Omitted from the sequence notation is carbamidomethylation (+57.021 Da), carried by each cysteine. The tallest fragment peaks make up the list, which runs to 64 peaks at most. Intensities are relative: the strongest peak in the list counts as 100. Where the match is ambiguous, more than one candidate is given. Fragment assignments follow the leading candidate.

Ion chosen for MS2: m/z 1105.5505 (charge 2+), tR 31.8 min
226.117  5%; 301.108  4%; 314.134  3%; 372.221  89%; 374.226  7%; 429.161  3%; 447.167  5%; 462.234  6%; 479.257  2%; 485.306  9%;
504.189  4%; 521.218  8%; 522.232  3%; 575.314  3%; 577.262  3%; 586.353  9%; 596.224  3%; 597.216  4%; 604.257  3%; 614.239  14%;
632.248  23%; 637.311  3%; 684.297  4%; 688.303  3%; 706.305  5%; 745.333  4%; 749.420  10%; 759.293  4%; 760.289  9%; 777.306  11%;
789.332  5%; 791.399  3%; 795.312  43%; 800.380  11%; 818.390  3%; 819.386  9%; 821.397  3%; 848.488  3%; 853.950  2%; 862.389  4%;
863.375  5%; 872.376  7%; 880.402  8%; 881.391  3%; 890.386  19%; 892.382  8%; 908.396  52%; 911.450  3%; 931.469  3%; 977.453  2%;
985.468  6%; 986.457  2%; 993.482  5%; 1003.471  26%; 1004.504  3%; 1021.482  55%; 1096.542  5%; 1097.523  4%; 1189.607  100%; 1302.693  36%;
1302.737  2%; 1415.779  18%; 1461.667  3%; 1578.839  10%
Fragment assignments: {"y3": 372.22, "y4": 485.31, "y5": 586.35, "y6": 749.42, "y7": 848.49, "y10": 1189.61, "y11": 1302.69, "y12": 1415.78, "y13": 1578.84, "y14(2+)": 853.95, "y17(2+)": 1004.50, "b4": 447.17, "b5": 504.19, "b6": 632.25, "b7": 795.31, "b8": 908.40, "b9": 1021.48, "b13": 1461.67, "y16-NH3(2+)": 931.47, "b3-H2O": 314.13, "b4-H2O": 429.16, "b6-H2O": 614.24, "b7-H2O": 777.31, "b8-H2O": 890.39, "b9-H2O": 1003.47, "a6": 604.26, "a8": 880.40, "a9": 993.48, "parent-H2O(2+)": 1096.54, "internal PQ": 226.12, "internal GQYI": 462.23}
Candidates, best first: {"TTEDGQYIIPDEVYTIPQK": "99%"}
PTMs: none
Chemical formula: C99H152N22O35
Cleavages seen: 12 of 18
Source protein: Macrophage-expressed gene 1 protein (Mpeg1, A1L314)
Position in protein: 72-90
Taxon: Mus musculus
Precursor neutral mass: 2209.086 Da
Residues the ladder does not order: E3-D4, P10-E12, P17-K19

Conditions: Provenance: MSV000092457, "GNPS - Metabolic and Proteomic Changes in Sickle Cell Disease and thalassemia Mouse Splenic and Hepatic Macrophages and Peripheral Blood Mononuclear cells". The sample originates from Mus musculus. The sample: material: spleen macrophages; health: beta-thalassemia; genotype: Hbbth3/+ (heterozygous beta1/beta2 globin deletion). Digestion of the proteins employed trypsin. The spectra were recorded on timsTOF Pro 2.